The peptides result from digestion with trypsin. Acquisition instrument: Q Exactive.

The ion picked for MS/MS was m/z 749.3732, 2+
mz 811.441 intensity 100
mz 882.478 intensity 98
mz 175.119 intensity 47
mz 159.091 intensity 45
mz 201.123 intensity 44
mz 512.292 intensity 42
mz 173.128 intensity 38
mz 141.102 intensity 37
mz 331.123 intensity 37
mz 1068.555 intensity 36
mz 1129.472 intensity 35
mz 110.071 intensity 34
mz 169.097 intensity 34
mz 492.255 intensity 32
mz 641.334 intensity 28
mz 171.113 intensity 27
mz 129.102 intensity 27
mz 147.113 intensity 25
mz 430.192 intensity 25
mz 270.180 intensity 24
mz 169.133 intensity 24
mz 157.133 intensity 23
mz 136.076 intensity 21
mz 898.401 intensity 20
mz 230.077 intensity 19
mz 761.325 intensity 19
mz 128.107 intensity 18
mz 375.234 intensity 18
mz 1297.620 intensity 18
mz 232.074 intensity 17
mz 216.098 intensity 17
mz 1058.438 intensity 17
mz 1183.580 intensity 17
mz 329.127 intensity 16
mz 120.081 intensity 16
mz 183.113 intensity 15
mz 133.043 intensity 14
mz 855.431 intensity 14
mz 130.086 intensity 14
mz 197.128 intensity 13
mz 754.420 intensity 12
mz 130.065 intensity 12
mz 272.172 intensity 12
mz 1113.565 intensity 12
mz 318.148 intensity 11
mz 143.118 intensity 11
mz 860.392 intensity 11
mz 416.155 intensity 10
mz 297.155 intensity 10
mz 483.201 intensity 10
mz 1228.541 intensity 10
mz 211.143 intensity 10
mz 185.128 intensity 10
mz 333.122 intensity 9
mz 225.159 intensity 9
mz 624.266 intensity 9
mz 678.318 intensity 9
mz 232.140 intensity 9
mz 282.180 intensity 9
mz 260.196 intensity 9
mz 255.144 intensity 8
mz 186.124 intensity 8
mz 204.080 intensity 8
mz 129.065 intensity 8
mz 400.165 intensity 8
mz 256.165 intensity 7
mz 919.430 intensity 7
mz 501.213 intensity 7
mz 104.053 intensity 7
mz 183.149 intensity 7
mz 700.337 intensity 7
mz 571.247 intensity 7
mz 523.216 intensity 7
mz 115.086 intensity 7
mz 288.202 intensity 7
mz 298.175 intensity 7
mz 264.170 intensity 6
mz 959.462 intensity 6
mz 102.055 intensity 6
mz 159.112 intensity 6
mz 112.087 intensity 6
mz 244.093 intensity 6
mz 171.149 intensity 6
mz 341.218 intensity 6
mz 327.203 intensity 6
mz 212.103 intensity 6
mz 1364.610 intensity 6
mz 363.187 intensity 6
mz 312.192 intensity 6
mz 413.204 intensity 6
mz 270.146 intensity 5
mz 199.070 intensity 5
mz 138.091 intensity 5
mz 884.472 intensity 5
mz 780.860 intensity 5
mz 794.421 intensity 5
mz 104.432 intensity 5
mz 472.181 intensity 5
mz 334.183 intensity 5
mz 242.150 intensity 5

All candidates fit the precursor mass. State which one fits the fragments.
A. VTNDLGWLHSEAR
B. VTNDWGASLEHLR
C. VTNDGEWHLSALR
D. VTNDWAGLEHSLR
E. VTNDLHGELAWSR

D (VTNDWAGLEHSLR).

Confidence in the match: 99%
Peaks accounted for: 102.055 -> Imm-E, 110.071 -> Imm-H, 112.087 -> Imm-R-17, 159.091 -> Imm-W, 173.128 -> a2, 175.119 -> y1, 183.113 -> b2-18, 201.123 -> b2, 242.150 -> int AGL, 288.202 -> y2, 297.155 -> b3-18, 331.123 -> int TND, 375.234 -> y3, 416.155 -> int NDW, 430.192 -> b4, 512.292 -> y4, 641.334 -> y5, 754.420 -> y6, 794.421 -> y7-17, 811.441 -> y7, 882.478 -> y8, 1068.555 -> y9, 1183.580 -> y10, 1297.620 -> y11